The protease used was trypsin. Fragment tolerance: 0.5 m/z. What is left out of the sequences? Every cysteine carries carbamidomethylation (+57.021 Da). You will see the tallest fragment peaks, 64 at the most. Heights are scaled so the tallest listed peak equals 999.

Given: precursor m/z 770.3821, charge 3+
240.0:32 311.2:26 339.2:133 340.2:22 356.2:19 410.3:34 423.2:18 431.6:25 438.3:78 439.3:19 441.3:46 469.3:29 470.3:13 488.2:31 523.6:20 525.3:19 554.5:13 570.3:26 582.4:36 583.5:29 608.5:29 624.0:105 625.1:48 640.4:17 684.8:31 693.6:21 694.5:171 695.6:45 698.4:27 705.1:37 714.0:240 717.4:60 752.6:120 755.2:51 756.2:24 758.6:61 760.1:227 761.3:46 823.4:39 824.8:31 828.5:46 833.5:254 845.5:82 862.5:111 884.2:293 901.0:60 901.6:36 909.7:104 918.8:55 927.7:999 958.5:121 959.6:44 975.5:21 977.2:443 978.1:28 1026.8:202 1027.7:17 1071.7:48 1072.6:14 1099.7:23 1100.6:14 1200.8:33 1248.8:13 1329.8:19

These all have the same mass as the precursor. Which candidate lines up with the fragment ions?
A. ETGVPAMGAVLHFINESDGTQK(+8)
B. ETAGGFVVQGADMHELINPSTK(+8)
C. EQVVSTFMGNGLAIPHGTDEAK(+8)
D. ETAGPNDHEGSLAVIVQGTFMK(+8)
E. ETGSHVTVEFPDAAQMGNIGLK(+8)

C

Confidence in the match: confident, 99%
Peak identities:
* 240.0 = b(2)-H2O
* 339.2 = b(3)-H2O
* 438.3 = b(4)-H2O
* 439.3 = b(4)-H2O iso1
* 694.5 = y(14)++
* 760.1 = y(15)++
* 833.5 = y(16)++
* 845.5 = y(8)-NH3
* 862.5 = y(8)
* 884.2 = y(17)++
* 927.7 = y(18)++
* 958.5 = y(9)-NH3
* 959.6 = y(9)-NH3 iso1
* 975.5 = y(9)
* 977.2 = y(19)++
* 1026.8 = y(20)++